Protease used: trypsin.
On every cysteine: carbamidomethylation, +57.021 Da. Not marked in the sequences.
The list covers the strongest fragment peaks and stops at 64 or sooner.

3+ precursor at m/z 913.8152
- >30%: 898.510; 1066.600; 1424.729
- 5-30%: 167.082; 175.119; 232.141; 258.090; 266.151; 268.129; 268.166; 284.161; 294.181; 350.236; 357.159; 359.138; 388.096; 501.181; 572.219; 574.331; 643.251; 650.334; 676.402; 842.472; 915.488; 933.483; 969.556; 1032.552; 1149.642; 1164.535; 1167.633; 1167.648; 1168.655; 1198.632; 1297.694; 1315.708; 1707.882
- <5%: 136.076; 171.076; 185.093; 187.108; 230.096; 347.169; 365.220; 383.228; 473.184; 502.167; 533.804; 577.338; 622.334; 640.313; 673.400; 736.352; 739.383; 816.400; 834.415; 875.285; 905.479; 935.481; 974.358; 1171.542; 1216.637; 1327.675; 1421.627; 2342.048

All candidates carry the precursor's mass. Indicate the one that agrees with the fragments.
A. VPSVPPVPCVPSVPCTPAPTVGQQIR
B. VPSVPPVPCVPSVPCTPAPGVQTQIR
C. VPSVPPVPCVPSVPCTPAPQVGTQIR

Option C: VPSVPPVPCVPSVPCTPAPQVGTQIR.

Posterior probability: 0.99
Fragment annotation:
175.12,y1
574.33,y5
673.40,y6
898.51,y8
969.56,y9
1066.60,y10
533.80,y10++
1167.65,y11
1327.68,y12
1424.73,y13
1707.88,y16
284.16,b3
383.23,b4
577.34,b6
676.40,b7
933.48,b9
1032.55,b10
1216.64,b12
1315.71,b13
1149.64,y11-H2O
266.15,b3-H2O
365.22,b4-H2O
1198.63,b12-H2O
1297.69,b13-H2O
167.08,PS-H2O internal
185.09,PS internal
187.11,SV internal
230.10,PC-CO internal
258.09,PC internal
294.18,VPP internal
357.16,VPC internal
359.14,PCT internal
640.31,PCVPSV internal
650.33,PPVPCV internal
1168.66,y11 isotope